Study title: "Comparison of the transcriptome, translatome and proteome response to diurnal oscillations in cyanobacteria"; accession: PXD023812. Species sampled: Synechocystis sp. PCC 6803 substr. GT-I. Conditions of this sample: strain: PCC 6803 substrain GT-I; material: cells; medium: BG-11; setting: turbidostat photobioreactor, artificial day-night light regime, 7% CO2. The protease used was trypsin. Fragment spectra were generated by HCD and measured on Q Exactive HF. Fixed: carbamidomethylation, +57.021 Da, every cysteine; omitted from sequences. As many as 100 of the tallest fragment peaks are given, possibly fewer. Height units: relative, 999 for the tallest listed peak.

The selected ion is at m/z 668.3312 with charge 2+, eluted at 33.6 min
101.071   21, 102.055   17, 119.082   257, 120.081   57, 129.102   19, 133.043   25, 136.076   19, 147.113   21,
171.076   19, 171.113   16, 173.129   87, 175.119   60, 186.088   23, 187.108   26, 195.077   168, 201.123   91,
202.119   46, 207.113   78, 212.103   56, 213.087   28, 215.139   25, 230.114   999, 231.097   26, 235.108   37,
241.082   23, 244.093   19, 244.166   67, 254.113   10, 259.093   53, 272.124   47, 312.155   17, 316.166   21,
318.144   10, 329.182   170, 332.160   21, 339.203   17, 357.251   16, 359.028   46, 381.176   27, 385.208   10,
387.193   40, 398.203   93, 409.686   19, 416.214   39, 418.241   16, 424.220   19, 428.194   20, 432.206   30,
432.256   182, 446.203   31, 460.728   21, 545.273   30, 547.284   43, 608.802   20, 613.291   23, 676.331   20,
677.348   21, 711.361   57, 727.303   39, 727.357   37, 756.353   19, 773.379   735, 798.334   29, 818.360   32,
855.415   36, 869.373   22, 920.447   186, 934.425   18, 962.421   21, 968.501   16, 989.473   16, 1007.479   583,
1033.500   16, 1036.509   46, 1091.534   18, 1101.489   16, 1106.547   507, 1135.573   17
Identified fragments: 175.119 (y1); 432.256 (y4); 547.284 (y5); 676.331 (y6); 773.379 (y7); 387.193 (y7 2+); 920.447 (y8); 460.728 (y8 2+); 1007.479 (y9); 1106.547 (y10); 230.114 (b2); 329.182 (b3); 416.214 (b4); 756.353 (y7-NH3); 989.473 (y9-H2O); 608.802 (y11-H2O 2+); 212.103 (b2-H2O); 213.087 (b2-NH3); 312.155 (b3-NH3); 398.203 (b4-H2O); 545.273 (b5-H2O); 202.119 (a2); 173.129 (internal-TV-CO); 187.108 (internal-VS); 201.123 (internal-TV); 207.113 (internal-SF-CO); 235.108 (internal-SF); 332.160 (internal-SFP); 101.071 (Q immonium); 102.055 (E immonium); 120.081 (F immonium)
Possible identities:
1) TQVSFPEDGTVR (confidence 99%)
Modified residues: none; Calculated monoisotopic mass: 1334.6466 Da; Matched intensity: 73%; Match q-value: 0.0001; From protein: Histidinol dehydrogenase homolog (slr0682, P72946); Location: 89-100; Residues the ladder does not order: T1-Q2, G9-V11